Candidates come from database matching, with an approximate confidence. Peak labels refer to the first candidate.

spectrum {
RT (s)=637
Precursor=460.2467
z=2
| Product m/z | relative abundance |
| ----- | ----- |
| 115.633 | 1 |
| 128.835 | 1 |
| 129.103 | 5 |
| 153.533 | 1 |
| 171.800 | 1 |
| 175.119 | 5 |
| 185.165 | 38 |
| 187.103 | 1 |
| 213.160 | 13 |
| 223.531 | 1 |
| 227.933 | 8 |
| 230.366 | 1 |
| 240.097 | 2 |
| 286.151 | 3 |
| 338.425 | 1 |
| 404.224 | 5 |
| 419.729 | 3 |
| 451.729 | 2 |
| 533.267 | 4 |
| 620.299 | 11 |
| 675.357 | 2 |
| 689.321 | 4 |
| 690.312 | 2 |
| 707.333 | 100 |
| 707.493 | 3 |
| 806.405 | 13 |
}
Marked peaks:
175.119 y1 +R
404.224 y3 +TQ
533.267 y4 +E
620.299 y5 +S
707.333 y6 +S
806.405 y7 +V
213.160 b2 +LV
286.151 y2-17
689.321 y6-18
690.312 y6-17
185.165 a2
451.729 prec-17^2
Interpretation: LVSSETQR
Posterior probability: 0.99
PTMs: none; Elemental formula: C37H66N12O15; Calculated monoisotopic mass: 918.4771 Da; Share of listed intensity explained: 86%; Backbone bonds with an ion: 6 of 7; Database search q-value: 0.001

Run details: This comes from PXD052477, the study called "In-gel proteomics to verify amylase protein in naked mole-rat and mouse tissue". Organisms in this study: Mus musculus and Heterocephalus glaber. Sample details: extract: in-gel tryptic digest. Peptides were produced with trypsin as the protease. Recorded with HCD fragmentation (instrument: Orbitrap Exploris 480).